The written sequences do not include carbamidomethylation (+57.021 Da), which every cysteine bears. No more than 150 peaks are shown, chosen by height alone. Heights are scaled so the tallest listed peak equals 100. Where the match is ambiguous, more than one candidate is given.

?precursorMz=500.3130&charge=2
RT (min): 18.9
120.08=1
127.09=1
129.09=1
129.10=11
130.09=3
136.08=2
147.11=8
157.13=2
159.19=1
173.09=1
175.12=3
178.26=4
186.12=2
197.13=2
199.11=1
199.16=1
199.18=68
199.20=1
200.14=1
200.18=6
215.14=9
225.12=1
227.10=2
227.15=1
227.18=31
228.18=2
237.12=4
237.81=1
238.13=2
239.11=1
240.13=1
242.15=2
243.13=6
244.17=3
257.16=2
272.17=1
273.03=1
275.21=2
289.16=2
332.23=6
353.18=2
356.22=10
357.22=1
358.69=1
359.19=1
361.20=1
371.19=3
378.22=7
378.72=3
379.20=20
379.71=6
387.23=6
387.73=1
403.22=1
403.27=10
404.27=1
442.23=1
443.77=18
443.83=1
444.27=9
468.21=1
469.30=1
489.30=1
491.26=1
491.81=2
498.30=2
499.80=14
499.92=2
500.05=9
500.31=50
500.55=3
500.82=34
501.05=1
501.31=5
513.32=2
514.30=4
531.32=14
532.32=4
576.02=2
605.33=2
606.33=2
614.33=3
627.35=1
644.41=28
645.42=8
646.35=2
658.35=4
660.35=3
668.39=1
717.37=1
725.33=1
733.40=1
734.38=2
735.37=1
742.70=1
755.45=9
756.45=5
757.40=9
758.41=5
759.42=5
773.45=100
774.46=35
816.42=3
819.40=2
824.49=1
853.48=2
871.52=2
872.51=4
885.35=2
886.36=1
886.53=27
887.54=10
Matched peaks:
y1+ +K 147.11
y2+ +K 275.21
y3+ +G 332.23
y4+ +A 403.27
y5+ +Q 531.32
y6+ +L 644.41
y7+ +E 773.45
y7++ 387.23
y8+ +L 886.53
y8++ 443.77
b2+ +LL 227.18
b3+ +E 356.22
b4+ +L 469.30
b6+ +QA 668.39
y1-H2O+ 129.10
y1-NH3+ 130.09
y5-NH3+ 514.30
y7-H2O+ 755.45
y7-H2O++ 378.22
a2+ 199.18
prec++ 500.31
int GK 186.12
int LE-CO 215.14
int LE-H2O 225.12
int LQ 242.15
int LE 243.13
int AGK 257.16
int ELQ-H2O 353.18
int ELQ 371.19
int ELQA 442.23
a2+ iso1 200.18
b2+ iso1 228.18
b3+ iso1 357.22
y7-H2O++ iso1 378.72
y7++ iso1 387.73
y4+ iso1 404.27
y8++ iso1 444.27
prec++ iso1 500.82
y5+ iso1 532.32
y7-H2O+ iso1 756.45
y7+ iso1 774.46
y8+ iso1 887.54
Putative IDs: {"LLELQAGKK": "secure, 99%"}
Formula: C45H82N12O13
Calculated monoisotopic mass: 998.6124 Da
Error: -1.0 ppm
Cleavages seen: 8 of 8
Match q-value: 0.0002
Source protein: Glucosidase 2 subunit beta (Prkcsh, O08795)
Location: 159-167

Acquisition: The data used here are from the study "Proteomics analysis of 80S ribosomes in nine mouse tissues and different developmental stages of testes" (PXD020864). Species: Mus musculus. The study profiles the protein composition of 80S monosomes purified from nine adult mouse tissues to look for tissue-specific ribosome heterogeneity. It also profiles testes at 1, 2, 3 and 4 weeks after birth to follow ribosome composition during testis development. Conditions of this sample: material: testis; time: 4 weeks postnatal; extract: 80S ribosome (monosome) proteins. Digestion was done with trypsin. Run on Orbitrap Fusion Lumos, fragmented with HCD.